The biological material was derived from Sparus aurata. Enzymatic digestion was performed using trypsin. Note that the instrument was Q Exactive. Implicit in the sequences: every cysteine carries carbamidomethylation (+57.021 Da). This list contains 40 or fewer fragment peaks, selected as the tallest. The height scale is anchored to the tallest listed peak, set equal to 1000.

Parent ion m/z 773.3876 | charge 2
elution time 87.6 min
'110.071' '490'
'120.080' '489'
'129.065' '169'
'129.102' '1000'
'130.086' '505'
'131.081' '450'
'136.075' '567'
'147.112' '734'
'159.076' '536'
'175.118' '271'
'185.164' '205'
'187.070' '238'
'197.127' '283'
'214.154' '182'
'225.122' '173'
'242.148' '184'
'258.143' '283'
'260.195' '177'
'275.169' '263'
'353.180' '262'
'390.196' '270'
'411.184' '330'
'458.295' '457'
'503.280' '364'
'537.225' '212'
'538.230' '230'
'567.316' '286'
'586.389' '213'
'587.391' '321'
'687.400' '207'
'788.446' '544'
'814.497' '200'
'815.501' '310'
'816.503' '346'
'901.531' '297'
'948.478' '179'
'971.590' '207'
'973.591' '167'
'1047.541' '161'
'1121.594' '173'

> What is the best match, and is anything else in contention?
1. SAEGDGQITAILDQK (prob. 0.99)

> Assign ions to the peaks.
* 129.102 = y1-H2O
* 147.112 = y1
* 788.446 = y7
* 159.076 = b2
* 130.086 = y1-NH3
* 131.081 = a2
* 503.280 = y4
* 901.531 = y8
* 258.143 = y2-NH3
* 390.196 = y3
* 275.169 = y2
* 687.400 = y6

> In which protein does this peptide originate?
RUN and FYVE domain containing 3 (RUFY3, A0A671UHG8), residues 279 to 293.

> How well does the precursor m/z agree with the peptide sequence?
Calculated m/z: 773.3914; error: -4.9 ppm.

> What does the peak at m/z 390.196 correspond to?
mz=390.196; ion=y3; description=the last 3 residues (DQK), charge 1+